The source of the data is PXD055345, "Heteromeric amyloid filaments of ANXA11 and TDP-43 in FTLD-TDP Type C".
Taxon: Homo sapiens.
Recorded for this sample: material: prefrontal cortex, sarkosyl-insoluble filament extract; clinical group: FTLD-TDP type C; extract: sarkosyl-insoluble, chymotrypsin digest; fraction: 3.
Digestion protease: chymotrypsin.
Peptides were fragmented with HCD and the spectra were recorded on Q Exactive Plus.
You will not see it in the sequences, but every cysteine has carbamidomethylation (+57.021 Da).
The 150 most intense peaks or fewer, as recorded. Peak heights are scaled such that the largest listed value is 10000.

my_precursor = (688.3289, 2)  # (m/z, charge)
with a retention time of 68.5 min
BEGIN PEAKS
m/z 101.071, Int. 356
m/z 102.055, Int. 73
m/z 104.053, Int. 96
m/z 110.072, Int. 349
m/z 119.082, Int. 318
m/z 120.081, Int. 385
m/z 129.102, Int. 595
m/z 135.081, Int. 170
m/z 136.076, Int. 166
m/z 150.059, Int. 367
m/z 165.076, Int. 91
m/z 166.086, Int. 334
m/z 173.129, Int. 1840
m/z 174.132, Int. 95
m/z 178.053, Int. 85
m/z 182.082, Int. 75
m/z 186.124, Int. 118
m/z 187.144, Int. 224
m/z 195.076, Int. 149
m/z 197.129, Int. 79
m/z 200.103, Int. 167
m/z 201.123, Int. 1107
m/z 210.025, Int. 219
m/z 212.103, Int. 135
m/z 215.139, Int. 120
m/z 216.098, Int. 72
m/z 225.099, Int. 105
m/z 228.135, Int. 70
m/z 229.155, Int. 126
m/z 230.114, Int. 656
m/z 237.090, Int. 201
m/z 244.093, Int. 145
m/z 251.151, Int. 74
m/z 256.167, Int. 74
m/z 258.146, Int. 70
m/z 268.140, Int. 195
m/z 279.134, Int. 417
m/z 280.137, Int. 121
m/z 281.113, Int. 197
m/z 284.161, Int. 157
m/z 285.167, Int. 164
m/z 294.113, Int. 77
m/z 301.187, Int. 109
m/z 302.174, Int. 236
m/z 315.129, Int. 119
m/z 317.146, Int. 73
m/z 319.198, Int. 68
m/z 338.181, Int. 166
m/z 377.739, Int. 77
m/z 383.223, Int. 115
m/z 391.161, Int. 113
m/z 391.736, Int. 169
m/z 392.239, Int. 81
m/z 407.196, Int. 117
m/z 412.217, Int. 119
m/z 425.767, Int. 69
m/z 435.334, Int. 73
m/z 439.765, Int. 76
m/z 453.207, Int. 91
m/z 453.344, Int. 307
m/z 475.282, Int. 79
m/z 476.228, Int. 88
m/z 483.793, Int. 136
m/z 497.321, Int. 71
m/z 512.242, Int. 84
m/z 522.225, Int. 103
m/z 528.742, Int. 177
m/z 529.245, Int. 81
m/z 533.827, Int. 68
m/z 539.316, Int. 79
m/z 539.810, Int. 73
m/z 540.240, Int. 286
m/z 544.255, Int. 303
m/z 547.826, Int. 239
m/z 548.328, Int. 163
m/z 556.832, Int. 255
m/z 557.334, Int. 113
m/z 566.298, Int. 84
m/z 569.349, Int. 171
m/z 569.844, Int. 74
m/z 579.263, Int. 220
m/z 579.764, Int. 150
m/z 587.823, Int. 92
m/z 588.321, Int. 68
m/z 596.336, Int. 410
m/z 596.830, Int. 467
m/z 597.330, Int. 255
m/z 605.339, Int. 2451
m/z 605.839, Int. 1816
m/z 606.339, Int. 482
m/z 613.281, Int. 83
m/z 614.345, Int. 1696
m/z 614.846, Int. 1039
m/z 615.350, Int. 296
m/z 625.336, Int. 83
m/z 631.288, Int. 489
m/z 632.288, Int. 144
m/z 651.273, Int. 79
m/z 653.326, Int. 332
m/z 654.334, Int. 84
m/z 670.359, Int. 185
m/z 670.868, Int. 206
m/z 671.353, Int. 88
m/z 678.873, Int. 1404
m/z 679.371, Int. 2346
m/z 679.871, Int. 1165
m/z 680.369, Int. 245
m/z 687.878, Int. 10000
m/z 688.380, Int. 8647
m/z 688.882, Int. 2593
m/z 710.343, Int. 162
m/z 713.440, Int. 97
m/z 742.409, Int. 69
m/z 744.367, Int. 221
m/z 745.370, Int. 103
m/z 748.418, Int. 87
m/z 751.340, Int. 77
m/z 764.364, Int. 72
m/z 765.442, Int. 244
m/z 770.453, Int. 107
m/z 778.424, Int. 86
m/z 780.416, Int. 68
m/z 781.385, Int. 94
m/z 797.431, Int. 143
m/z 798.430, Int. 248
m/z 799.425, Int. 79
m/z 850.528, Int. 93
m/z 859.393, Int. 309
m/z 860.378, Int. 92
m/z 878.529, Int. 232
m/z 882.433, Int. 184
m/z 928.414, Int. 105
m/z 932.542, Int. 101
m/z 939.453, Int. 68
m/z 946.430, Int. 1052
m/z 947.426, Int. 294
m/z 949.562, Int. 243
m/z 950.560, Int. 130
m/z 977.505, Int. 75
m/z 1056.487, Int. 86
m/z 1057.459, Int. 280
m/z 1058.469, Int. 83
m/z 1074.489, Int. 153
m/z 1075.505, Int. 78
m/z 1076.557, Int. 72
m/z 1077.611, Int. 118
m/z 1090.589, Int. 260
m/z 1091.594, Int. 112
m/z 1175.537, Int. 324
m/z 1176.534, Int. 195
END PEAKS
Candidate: SLTQSDISHIGSM (high)
Calculated mass: 1374.6449 Da; Precursor mass error: -1.2 ppm; Explained intensity: 17%; Protein match: Core histone macro-H2A.2 (MACROH2A2, Q9P0M6); Position in protein: 198-210; Taxon: Homo sapiens; Peptide ends: one end was not made by the enzyme; Order not fixed by the main ion series: S1-L2
Peaks accounted for: 173.129 = a2, 201.123 = b2, 946.430 = y9, 631.288 = y6, 150.059 = y1, 101.071 = imm. Q, 110.072 = imm. H, 1175.537 = y11, 859.393 = y8, 544.255 = y5, 947.426 = y9 13C, 1057.459 = y10-NH3, 302.174 = b3, 744.367 = y7, 579.263 = y11-H2O++, 237.090 = y2, 1176.534 = y11 13C, 528.742 = y10-H2O++, 338.181 = int ISH, 284.161 = b3-H2O, 1074.489 = y10, 579.764 = y11-H2O++ 13C, 632.288 = y6 13C, 412.217 = b4-H2O, 407.196 = y4, 928.414 = y9-H2O, 745.370 = y7 13C, 104.053 = imm. M, 174.132 = a2 13C, 453.207 = int DISH, 476.228 = b9-H2O++, 1056.487 = y10-H2O, 613.281 = y6-H2O, 1058.469 = y10-NH3 13C, 529.245 = y10-H2O++ 13C, 294.113 = y3, 317.146 = int TQS, 258.146 = int IGS